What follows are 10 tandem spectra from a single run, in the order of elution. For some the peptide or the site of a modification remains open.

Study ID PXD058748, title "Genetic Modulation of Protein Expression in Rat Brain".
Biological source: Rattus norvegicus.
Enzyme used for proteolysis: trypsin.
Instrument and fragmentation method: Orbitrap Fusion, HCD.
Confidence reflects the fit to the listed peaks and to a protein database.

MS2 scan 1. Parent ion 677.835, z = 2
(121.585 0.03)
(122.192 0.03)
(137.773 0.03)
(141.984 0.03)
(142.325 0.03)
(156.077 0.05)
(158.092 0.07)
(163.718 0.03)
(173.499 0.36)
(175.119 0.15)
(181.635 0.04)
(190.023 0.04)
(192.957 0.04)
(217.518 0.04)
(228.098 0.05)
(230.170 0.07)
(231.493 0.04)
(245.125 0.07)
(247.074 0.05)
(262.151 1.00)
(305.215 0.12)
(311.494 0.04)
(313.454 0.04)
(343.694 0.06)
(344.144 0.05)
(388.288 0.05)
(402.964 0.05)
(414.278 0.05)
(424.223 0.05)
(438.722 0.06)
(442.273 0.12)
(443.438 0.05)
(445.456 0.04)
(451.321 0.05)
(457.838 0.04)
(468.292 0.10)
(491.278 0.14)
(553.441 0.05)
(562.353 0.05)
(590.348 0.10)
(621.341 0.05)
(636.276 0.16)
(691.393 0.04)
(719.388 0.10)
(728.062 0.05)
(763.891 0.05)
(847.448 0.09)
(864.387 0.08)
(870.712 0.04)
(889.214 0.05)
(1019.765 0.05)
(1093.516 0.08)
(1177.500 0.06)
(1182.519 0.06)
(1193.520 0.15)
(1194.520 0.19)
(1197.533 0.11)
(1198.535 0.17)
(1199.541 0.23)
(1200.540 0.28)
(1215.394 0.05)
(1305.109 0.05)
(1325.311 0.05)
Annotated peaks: 158.092 [y1-NH3], 175.119 [y1], 245.125 [y2-NH3], 262.151 [y2], 305.215 [tag ion], 491.278 [b2], 562.353 [a3], 590.348 [b3], 636.276 [y5], 691.393 [a4], 719.388 [b4], 847.448 [b5], 864.387 [y7], 1093.516 [b7]
Peptide candidates: {"[+304.2071]-GEVEQMDSR": "moderate"}

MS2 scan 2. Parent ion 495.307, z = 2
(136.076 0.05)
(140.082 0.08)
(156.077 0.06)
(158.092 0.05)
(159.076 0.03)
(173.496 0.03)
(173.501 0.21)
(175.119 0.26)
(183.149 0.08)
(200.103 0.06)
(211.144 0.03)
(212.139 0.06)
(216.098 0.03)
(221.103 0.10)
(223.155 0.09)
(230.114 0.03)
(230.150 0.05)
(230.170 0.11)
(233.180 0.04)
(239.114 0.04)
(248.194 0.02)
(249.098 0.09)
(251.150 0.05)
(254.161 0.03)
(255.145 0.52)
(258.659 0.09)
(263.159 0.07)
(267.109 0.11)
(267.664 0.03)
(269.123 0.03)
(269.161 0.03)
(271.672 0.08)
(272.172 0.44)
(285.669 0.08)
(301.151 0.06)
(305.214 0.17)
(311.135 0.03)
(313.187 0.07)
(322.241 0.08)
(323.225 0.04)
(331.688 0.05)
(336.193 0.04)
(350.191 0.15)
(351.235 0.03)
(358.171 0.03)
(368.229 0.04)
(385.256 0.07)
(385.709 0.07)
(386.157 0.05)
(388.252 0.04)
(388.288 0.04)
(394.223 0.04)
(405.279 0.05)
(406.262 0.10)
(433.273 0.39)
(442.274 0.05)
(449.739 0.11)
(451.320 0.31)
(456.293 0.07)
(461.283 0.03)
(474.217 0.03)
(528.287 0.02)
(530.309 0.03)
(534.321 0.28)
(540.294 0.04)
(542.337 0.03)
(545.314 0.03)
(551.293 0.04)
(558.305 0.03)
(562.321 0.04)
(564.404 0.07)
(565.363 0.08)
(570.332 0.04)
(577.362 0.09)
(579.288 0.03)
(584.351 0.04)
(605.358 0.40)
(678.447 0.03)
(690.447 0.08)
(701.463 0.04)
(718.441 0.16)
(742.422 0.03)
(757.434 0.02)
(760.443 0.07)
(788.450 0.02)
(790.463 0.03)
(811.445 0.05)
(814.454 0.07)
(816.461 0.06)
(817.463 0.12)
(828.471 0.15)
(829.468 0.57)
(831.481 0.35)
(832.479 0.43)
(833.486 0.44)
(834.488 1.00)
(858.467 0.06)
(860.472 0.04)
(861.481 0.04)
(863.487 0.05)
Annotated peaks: 158.092 [y1-NH3], 175.119 [y1], 200.103 [int. AGA], 254.161 [y2-H2O], 255.145 [y2-NH3], 272.172 [y2], 305.214 [tag ion], 313.187 [int. AGAI], 368.229 [y3-NH3], 385.256 [y3], 406.262 [b1], 456.293 [y4], 534.321 [b3], 577.362 [a4], 584.351 [y6], 605.358 [b4], 690.447 [a5], 718.441 [b5]
Peptide candidates: {"[+304.2071]-TAGAIPR": "low"}

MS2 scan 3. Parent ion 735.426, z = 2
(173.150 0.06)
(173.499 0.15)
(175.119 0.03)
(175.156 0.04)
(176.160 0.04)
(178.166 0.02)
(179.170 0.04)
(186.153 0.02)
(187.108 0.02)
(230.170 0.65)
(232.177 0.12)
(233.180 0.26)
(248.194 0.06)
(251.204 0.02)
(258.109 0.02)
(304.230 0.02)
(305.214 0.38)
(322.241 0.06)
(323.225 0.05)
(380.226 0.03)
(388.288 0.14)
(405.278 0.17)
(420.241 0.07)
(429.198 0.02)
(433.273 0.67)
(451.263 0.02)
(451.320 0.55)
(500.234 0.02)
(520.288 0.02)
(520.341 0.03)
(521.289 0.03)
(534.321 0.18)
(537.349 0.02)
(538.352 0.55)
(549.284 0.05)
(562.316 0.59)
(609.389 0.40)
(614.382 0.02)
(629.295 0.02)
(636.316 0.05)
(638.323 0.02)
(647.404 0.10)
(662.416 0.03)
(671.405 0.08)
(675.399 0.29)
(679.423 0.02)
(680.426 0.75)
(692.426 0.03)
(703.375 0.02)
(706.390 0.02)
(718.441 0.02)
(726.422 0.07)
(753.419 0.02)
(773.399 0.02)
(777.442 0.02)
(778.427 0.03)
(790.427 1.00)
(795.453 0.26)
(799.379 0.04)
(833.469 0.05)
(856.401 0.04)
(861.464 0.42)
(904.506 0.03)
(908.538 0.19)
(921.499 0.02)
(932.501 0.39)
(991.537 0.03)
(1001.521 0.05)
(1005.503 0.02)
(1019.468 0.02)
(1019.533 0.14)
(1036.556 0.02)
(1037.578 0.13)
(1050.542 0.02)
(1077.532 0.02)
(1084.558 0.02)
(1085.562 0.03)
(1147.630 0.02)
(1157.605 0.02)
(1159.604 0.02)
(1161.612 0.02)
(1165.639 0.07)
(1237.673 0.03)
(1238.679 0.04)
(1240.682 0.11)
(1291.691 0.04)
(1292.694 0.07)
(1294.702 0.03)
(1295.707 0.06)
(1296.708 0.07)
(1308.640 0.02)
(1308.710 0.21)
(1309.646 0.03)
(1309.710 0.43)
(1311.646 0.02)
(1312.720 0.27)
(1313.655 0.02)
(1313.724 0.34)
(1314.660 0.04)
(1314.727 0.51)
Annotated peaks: 305.214 [tag ion], 405.278 [a1], 429.198 [int. EVEA], 433.273 [b1], 451.320 [y1], 520.341 [y2-H2O], 534.321 [a2], 538.352 [y2], 562.316 [b2], 609.389 [y3], 662.416 [y4-H2O], 680.426 [y4], 726.422 [precursor-H2O(2+)], 773.399 [b4-NH3], 790.427 [b4], 833.469 [a5], 861.464 [b5], 904.506 [a6], 908.538 [y6], 932.501 [b6], 991.537 [a7], 1001.521 [b7-H2O], 1019.533 [b7], 1037.578 [y7]
Peptide candidates: {"[+304.2071]-QEVEAASK[+304.2071]": "low", "[+304.2071]-QVEEAASK[+304.2071]": "very low"}
The order of two neighbouring residues is in doubt.

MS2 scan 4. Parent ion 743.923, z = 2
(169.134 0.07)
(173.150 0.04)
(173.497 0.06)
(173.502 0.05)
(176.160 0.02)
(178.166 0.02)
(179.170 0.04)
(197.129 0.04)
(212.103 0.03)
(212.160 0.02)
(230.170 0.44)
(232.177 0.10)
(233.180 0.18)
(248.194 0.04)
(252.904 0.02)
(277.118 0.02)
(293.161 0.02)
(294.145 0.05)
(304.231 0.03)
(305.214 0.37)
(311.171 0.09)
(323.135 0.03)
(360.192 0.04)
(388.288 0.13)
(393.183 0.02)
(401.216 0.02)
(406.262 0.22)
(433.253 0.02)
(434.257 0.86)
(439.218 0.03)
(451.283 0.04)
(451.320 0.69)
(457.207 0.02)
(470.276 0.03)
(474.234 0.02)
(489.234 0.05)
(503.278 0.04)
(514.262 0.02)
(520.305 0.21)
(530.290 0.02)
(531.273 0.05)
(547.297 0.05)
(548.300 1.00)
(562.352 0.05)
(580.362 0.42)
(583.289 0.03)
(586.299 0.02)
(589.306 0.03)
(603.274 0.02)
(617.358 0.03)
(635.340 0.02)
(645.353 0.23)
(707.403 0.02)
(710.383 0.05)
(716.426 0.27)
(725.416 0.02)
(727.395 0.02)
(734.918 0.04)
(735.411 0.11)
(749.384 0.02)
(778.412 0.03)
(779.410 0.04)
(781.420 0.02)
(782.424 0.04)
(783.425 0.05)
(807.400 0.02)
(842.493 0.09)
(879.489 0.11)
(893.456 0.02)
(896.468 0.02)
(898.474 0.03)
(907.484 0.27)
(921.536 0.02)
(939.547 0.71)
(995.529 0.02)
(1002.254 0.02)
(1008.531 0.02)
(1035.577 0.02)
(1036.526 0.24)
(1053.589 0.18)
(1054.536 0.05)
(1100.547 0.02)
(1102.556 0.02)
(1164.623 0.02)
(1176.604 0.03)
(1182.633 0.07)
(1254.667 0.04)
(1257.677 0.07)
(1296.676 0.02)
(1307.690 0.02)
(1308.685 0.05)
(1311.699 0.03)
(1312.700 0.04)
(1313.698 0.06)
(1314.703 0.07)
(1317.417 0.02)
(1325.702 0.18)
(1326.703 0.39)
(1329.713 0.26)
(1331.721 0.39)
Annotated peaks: 169.134 [int. PV-CO], 197.129 [int. PV], 212.103 [int. NP], 305.214 [tag ion], 311.171 [int. NPV], 360.192 [int. PVY], 406.262 [a1], 434.257 [b1], 451.320 [y1], 470.276 [y5(2+)], 474.234 [int. NPVY], 489.234 [int. PVYE], 520.305 [a2], 530.290 [b2-H2O], 531.273 [b2-NH3], 548.300 [b2], 562.352 [y2-H2O], 580.362 [y2], 617.358 [a3], 645.353 [b3], 725.416 [y3-H2O], 727.395 [b4-NH3], 734.918 [precursor-H2O(2+)], 735.411 [precursor-NH3(2+)], 842.493 [y4], 879.489 [a5], 907.484 [b5], 921.536 [y5-H2O], 939.547 [y5], 1008.531 [a6], 1035.577 [y6-H2O], 1036.526 [b6], 1053.589 [y6]
Peptide candidates: {"[+304.2071]-ENPVYEK[+304.2071]": "low"}

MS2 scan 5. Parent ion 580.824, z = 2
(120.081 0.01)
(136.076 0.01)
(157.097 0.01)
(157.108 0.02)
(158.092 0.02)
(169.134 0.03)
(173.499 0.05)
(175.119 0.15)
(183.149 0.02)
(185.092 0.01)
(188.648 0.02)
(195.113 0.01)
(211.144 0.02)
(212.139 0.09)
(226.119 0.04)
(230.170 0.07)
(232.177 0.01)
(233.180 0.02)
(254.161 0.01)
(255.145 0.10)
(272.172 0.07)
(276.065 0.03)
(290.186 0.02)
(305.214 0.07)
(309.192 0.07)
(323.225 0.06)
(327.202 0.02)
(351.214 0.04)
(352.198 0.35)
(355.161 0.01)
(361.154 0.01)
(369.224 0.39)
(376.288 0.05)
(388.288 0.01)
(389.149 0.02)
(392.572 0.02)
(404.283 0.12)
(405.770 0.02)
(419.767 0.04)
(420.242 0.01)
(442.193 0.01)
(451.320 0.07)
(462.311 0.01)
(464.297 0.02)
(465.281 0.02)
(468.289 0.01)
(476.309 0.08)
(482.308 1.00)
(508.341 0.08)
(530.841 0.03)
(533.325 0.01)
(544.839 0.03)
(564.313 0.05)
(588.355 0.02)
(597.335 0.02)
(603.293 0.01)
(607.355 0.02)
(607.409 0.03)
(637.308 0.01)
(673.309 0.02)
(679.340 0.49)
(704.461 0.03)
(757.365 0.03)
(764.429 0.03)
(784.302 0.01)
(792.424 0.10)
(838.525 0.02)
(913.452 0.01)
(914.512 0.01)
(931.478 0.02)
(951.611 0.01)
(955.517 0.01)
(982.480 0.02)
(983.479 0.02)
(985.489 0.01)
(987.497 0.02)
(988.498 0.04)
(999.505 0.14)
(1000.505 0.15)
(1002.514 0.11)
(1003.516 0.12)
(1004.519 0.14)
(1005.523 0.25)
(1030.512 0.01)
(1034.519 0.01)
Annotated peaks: 157.108 [y1-H2O], 158.092 [y1-NH3], 175.119 [y1], 254.161 [y2-H2O], 255.145 [y2-NH3], 272.172 [y2], 305.214 [tag ion], 351.214 [y3-H2O], 352.198 [y3-NH3], 369.224 [y3], 468.289 [y4], 564.313 [b2], 597.335 [y5], 764.429 [a4], 792.424 [b4]
Peptide candidates: {"[+304.2071]-QMEVPPR": "moderate"}

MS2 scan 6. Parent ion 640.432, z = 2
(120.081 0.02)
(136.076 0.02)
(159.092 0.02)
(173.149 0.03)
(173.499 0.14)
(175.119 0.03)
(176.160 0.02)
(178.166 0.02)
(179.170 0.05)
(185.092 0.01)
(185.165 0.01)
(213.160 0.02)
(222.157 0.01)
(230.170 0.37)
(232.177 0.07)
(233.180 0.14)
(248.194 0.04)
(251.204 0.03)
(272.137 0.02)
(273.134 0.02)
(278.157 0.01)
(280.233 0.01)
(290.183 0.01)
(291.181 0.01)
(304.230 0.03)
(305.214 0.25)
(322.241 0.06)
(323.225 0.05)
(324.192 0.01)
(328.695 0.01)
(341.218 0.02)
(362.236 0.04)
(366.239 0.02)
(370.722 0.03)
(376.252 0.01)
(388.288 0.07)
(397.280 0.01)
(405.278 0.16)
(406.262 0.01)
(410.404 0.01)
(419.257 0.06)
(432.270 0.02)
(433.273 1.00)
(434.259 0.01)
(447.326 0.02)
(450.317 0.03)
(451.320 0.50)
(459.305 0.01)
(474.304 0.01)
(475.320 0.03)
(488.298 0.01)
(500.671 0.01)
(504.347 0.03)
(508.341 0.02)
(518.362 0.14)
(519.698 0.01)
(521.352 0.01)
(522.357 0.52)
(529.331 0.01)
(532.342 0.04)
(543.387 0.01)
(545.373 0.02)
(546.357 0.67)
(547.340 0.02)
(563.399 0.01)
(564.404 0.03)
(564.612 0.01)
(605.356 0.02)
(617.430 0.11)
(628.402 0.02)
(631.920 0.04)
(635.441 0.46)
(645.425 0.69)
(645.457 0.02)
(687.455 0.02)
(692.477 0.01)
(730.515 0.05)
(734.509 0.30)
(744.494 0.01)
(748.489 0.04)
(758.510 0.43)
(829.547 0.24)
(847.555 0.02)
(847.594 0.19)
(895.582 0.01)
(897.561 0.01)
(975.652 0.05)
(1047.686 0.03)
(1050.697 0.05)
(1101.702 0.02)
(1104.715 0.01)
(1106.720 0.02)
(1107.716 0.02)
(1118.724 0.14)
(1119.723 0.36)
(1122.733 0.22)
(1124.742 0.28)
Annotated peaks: 185.165 [int. VL-CO], 213.160 [int. VL], 305.214 [tag ion], 376.252 [b1], 397.280 [int. VLLA], 405.278 [a2], 433.273 [b2], 451.320 [y1], 504.347 [a3], 522.357 [y2], 532.342 [b3], 617.430 [y3-H2O], 631.920 [precursor-NH3(2+)], 635.441 [y3], 645.425 [b4], 730.515 [y4-H2O], 758.510 [b5], 829.547 [b6], 847.594 [y5]
Peptide candidates: {"[+304.2071]-AGVLLAK[+304.2071]": "moderate"}

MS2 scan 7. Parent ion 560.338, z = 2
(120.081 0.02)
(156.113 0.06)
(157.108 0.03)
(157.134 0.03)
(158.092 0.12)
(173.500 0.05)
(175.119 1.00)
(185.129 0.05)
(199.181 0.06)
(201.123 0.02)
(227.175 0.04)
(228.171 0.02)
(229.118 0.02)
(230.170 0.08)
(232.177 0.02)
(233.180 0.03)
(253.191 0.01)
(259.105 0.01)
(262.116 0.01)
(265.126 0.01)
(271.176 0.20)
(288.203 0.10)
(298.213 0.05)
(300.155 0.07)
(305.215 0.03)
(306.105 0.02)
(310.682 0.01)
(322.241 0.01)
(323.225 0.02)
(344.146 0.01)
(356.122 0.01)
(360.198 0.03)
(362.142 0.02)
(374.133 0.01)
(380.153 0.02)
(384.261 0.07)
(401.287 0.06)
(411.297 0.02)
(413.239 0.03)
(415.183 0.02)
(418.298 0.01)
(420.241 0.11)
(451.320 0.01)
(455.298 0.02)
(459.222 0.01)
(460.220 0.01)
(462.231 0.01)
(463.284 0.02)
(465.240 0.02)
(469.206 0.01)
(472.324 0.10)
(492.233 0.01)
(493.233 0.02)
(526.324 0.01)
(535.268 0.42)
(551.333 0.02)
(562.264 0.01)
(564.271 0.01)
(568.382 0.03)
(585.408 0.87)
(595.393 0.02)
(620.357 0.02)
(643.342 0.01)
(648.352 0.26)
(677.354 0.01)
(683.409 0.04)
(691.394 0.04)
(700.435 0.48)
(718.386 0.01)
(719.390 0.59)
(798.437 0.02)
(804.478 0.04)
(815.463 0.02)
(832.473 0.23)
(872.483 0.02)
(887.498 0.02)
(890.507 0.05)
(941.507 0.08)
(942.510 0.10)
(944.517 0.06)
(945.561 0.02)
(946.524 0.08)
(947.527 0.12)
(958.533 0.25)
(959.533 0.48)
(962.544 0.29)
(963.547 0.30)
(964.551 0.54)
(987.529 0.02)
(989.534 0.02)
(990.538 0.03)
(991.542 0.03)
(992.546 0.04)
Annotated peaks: 157.108 [y1-H2O], 157.134 [int. IA-CO], 158.092 [y1-NH3], 175.119 [y1], 185.129 [int. IA], 199.181 [int. LL-CO], 201.123 [int. DI-CO], 227.175 [int. LL], 229.118 [int. DI], 271.176 [y2-NH3], 288.203 [y2], 298.213 [int. IAL], 300.155 [int. DIA], 305.215 [tag ion], 384.261 [y3-NH3], 401.287 [y3], 411.297 [int. IALL], 413.239 [int. DIAL], 420.241 [b1], 455.298 [y4-NH3], 472.324 [y4], 535.268 [b2], 551.333 [precursor-H2O(2+)], 568.382 [y5-NH3], 585.408 [y5], 620.357 [a3], 648.352 [b3], 683.409 [y6-NH3], 691.394 [a4], 700.435 [y6], 719.390 [b4], 804.478 [a5], 832.473 [b5], 945.561 [b6]
Peptide candidates: {"[+304.2071]-DDIALLR": "moderate", "[+304.2071]-DDIALIR": "very low"}
The I/L forms fit the peaks equally well.

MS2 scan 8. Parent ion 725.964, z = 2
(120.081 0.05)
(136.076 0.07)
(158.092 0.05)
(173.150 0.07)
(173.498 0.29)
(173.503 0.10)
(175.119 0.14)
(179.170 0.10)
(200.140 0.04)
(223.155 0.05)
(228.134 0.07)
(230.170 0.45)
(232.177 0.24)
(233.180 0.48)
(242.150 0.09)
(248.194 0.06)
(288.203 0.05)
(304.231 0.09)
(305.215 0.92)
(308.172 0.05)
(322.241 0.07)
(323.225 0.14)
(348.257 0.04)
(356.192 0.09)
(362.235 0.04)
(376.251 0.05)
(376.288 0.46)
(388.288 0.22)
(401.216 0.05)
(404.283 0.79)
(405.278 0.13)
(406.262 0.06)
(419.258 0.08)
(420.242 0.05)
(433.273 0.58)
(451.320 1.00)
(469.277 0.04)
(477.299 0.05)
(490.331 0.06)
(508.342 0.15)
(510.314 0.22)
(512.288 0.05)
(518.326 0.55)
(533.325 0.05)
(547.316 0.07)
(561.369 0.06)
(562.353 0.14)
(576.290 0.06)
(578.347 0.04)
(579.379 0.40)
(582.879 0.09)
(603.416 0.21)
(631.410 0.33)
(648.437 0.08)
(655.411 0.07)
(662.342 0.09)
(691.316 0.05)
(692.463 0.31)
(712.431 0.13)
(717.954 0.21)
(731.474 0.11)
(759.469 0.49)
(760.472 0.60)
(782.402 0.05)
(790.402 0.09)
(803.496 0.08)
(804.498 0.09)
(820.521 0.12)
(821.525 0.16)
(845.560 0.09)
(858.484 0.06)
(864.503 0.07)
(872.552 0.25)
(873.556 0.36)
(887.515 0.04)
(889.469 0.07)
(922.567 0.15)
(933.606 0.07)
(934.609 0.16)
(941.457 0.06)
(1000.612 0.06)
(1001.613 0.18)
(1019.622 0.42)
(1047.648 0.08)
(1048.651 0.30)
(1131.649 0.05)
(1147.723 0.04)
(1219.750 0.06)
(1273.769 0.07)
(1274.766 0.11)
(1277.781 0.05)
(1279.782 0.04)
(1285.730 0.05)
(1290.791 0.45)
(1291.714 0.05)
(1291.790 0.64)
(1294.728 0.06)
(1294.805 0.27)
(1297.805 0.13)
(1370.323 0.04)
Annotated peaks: 242.150 [int. LAG], 305.215 [tag ion], 356.192 [int. NLQ], 376.288 [a1], 404.283 [b1], 451.320 [y1], 469.277 [int. NLQL], 490.331 [a2], 508.342 [y2], 518.326 [b2], 561.369 [y3-H2O], 562.353 [y3-NH3], 579.379 [y3], 603.416 [a3], 631.410 [b3], 692.463 [y4], 731.474 [a4], 759.469 [b4], 803.496 [y5-NH3], 820.521 [y5], 872.552 [b5], 933.606 [y6], 1000.612 [b7], 1047.648 [y7]
Peptide candidates: {"[+304.2071]-VNLQLAGK[+304.2071]": "moderate"}

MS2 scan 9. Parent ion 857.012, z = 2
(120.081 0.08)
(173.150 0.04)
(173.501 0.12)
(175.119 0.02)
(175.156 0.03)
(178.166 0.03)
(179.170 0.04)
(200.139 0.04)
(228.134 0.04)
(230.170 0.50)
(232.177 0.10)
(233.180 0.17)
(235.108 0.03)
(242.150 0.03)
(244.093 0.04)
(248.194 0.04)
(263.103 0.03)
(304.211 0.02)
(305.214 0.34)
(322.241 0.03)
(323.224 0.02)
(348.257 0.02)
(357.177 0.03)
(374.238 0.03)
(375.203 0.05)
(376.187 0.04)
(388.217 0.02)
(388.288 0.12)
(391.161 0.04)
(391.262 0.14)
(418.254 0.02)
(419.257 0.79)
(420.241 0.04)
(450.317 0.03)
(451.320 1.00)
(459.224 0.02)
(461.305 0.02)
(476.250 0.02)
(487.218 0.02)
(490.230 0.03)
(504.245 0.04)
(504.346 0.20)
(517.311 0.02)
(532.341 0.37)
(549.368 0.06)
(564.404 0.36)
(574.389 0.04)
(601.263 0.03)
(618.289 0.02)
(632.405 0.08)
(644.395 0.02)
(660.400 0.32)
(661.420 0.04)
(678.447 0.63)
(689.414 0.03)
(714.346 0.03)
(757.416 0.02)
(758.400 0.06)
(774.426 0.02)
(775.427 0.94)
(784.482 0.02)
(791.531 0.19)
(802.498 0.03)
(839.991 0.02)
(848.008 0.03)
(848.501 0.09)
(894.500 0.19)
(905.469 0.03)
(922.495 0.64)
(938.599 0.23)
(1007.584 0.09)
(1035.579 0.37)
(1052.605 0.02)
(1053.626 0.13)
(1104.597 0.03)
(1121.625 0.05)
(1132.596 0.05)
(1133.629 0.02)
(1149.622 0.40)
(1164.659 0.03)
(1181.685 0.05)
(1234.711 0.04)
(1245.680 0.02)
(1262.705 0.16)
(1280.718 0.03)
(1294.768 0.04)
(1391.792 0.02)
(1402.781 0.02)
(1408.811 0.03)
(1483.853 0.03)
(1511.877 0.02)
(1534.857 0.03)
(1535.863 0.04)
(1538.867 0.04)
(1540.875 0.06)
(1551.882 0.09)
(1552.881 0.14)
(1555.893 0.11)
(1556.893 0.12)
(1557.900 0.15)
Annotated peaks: 120.081 [immonium F], 200.139 [int. LN-CO], 228.134 [int. LN], 235.108 [int. FD-CO], 242.150 [int. QL], 263.103 [int. FD], 305.214 [tag ion], 376.187 [int. LFD], 391.262 [a1], 419.257 [b1], 451.320 [y1], 490.230 [int. FDLN], 504.245 [int. QLFD], 564.404 [y2], 632.405 [a3], 660.400 [b3], 661.420 [y3-NH3], 678.447 [y3], 791.531 [y4], 848.008 [precursor-H2O(2+)], 848.501 [precursor-NH3(2+)], 894.500 [a5], 905.469 [b5-NH3], 922.495 [b5], 1007.584 [a6], 1035.579 [b6], 1053.626 [y6], 1121.625 [a7], 1132.596 [b7-NH3], 1149.622 [b7], 1234.711 [a8], 1245.680 [b8-NH3], 1262.705 [b8], 1294.768 [y8]
Peptide candidates: {"[+304.2071]-NQLFDLNLK[+304.2071]": "low", "[+304.2071]-NQFLDLNLK[+304.2071]": "very low"}
The order of two neighbouring residues is in doubt.

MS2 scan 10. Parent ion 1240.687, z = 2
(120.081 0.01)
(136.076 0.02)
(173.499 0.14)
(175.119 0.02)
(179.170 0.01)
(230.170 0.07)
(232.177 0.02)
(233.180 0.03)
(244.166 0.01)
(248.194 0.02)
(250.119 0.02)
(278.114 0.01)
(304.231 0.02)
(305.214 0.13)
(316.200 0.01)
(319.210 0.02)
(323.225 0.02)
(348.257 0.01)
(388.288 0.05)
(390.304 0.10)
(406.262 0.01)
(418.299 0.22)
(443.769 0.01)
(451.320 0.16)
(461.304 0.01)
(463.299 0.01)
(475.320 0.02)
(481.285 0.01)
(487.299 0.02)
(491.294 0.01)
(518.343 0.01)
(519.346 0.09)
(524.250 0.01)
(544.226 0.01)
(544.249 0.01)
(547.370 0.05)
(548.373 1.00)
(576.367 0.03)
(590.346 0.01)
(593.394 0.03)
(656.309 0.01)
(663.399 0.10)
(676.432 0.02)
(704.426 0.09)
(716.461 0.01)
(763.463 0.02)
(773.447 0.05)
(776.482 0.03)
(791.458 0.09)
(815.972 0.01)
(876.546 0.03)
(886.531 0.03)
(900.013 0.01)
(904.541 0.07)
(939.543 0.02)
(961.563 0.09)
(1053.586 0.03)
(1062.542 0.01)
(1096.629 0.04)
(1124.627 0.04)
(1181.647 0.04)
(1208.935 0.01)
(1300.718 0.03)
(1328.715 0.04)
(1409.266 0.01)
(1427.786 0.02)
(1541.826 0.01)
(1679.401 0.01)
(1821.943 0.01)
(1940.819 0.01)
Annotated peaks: 120.081 [immonium F], 136.076 [immonium Y], 250.119 [int. NY-CO], 278.114 [int. NY], 305.214 [tag ion], 390.304 [a1], 418.299 [b1], 451.320 [y1], 519.346 [b2], 524.250 [int. FVNY], 548.373 [y2], 576.367 [b3], 663.399 [y3], 676.432 [a4], 704.426 [b4], 763.463 [a5], 773.447 [b5-H2O], 776.482 [y4], 791.458 [b5], 876.546 [a6], 886.531 [b6-H2O], 904.541 [b6], 939.543 [y5], 961.563 [b7], 1053.586 [y6], 1096.629 [a8], 1124.627 [b8], 1181.647 [b9], 1300.718 [a10], 1328.715 [b10], 1427.786 [b11], 1541.826 [b12]
Peptide candidates: {"[+304.2071]-ITGQSLGYGFVNYIDPK[+304.2071]": "very high"}
Modifications: a TMTpro tag on the N-terminus and a TMTpro tag on K17
Chemical formula: C103[13C]14H180N22[15N]4O32
Bonds covered: 16 of 16